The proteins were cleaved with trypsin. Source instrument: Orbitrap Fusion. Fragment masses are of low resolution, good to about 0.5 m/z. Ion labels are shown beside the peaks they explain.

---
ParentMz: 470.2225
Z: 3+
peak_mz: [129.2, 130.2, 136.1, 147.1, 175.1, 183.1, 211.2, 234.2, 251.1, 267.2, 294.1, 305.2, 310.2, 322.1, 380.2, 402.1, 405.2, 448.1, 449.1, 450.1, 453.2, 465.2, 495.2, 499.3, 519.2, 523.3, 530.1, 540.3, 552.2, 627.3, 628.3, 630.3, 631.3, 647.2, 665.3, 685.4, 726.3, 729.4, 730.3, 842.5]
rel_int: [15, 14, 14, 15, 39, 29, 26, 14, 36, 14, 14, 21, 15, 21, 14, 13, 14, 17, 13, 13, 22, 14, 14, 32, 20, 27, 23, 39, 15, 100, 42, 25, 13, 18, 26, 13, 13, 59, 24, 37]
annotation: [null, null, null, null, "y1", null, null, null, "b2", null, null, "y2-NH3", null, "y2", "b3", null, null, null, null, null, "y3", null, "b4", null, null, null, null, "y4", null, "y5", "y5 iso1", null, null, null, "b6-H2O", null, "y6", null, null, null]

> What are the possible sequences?
IHEDTSVSSMFR (99%)